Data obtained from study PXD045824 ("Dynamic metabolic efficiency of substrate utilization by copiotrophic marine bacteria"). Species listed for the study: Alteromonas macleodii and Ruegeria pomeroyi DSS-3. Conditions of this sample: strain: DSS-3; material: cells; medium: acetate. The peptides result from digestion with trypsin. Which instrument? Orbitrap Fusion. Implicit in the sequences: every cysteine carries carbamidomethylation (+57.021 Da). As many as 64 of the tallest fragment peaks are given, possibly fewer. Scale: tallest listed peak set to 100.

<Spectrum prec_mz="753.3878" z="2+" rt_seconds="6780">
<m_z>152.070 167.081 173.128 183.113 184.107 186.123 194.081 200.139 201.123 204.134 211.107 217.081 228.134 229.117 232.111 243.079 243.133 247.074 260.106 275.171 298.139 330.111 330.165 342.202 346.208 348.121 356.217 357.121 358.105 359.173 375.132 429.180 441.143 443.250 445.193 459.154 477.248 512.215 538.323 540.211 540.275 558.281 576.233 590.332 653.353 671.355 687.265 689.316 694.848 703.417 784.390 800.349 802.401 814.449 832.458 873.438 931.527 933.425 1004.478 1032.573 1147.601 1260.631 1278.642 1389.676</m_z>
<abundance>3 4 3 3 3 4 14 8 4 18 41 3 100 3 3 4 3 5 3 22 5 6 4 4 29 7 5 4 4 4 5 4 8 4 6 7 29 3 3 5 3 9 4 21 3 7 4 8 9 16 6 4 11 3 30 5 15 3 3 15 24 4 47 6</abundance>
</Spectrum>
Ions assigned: 204.134 [y2], 275.171 [y3], 346.208 [y4], 477.248 [y5], 590.332 [y6], 703.417 [y7], 832.458 [y8], 931.527 [y9], 1032.573 [y10], 1147.601 [y11], 1278.642 [y12], 228.134 [b2], 359.173 [b3], 186.123 [y2-H2O], 814.449 [y8-H2O], 1260.631 [y12-H2O], 1389.676 [y13-NH3], 694.848 [y13-H2O^2], 211.107 [b2-NH3], 200.139 [a2], 173.128 [TV-CO internal], 183.113 [TV-H2O internal], 201.123 [TV internal], 217.081 [DT internal], 229.117 [VE internal], 232.111 [QM-CO internal], 243.133 [EL internal], 247.074 [MD internal], 260.106 [QM internal], 330.111 [MDT-H2O internal], 330.165 [TVE internal], 342.202 [VEL internal], 348.121 [MDT internal], 356.217 [ELL internal], 375.132 [QMD internal], 443.250 [TVEL internal], 445.193 [DTVE internal]
Putative peptide: VQMDTVELLMAAGK (firm)
PTMs: none; Chemical formula: C64H112N16O21S2; Precursor error: -1.3 ppm; Matched intensity: 79%; Cleavages seen: 11 of 13; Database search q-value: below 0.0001; Protein's organism: Ruegeria pomeroyi; Measured neutral mass: 1504.761 Da